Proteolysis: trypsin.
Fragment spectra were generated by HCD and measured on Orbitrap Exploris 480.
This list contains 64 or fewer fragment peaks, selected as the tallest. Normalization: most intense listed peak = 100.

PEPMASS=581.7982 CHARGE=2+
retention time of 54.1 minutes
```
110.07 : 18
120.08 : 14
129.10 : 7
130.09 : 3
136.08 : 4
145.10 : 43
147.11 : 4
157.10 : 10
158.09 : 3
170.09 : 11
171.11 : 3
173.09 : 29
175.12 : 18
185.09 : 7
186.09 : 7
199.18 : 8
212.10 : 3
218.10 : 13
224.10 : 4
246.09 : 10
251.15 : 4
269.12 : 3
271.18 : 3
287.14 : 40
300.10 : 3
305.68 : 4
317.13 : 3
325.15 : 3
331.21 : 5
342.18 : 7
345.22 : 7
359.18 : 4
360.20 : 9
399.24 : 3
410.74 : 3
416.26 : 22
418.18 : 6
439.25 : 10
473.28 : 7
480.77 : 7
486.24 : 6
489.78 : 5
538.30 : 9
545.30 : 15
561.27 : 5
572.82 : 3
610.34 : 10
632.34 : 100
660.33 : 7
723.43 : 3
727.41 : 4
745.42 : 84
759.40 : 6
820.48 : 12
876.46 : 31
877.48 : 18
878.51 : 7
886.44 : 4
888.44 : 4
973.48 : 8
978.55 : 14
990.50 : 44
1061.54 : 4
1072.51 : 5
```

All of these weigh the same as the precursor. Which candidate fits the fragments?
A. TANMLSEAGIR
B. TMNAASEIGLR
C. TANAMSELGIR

Candidate A. Matching b and y ions: 12 for A, 5 for B and 7 for C.

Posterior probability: 0.99
Annotation: 145.10 a2, 158.09 y1-17, 171.11 GI internal, 173.09 b2, 175.12 y1, 186.09 AN internal, 218.10 NM-28 internal, 246.09 NM internal, 269.12 b3-18, 271.18 y2-17, 287.14 b3, 317.13 ANM internal, 345.22 y3, 359.18 NML internal, 399.24 y4-17, 416.26 y4, 418.18 b4, 545.30 y5, 632.34 y6, 727.41 y7-18, 745.42 y7, 876.46 y8, 973.48 y9-17, 990.50 y9, 1061.54 y10